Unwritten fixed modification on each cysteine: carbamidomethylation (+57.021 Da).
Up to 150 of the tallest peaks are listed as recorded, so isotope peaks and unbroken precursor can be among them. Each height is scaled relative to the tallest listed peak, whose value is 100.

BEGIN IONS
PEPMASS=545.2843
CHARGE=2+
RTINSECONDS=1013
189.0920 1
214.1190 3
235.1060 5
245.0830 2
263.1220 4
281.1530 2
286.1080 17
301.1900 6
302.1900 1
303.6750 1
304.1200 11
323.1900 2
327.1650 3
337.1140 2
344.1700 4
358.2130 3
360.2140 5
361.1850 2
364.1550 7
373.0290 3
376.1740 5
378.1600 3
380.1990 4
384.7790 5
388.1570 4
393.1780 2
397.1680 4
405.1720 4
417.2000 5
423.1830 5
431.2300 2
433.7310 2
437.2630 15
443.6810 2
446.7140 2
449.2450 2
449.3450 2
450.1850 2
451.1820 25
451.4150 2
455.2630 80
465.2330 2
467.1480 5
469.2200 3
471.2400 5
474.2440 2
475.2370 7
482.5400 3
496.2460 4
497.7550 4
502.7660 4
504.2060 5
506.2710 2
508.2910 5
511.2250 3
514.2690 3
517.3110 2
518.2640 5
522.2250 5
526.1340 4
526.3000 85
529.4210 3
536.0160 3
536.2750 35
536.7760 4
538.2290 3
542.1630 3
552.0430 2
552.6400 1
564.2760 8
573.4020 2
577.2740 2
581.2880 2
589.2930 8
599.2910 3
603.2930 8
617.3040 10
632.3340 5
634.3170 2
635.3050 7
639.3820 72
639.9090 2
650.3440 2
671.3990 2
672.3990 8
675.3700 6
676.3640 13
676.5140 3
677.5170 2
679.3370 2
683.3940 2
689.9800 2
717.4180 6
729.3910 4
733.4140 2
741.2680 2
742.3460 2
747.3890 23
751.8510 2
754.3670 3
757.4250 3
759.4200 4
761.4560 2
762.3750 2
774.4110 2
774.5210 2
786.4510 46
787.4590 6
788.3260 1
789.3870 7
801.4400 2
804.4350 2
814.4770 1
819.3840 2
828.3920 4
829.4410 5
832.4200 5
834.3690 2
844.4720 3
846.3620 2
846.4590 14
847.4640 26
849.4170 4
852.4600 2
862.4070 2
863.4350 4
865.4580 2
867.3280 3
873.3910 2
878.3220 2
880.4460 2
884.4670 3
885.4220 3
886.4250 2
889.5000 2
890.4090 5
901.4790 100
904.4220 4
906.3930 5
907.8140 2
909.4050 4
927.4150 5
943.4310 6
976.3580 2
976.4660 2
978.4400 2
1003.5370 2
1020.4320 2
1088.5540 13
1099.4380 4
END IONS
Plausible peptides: {"STDFIAPGPGK": "high"}
Elemental formula: C49H76N12O16; Precursor mass error: +3.5 ppm; Explained intensity: 51%; Bond coverage: 7 of 10; Measured neutral mass: 1088.554 Da
Explained peaks:
286.1080 b3-H2O
301.1900 y3
302.1900 y3 isotope
304.1200 b3
358.2130 y4
451.1820 b4
455.2630 y5
526.3000 y6
536.2750 prec-H2O++
536.7760 prec-H2O++ isotope
564.2760 b5
617.3040 b6-H2O
635.3050 b6
639.3820 y7
786.4510 y8
787.4590 y8 isotope
789.3870 b8
884.4670 y9-NH3
901.4790 y9

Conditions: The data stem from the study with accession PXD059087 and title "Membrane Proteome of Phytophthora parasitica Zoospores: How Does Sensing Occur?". Taxonomy: Phytophthora nicotianae. Proteins were proteolysed with trypsin. Recorded on timsTOF Pro.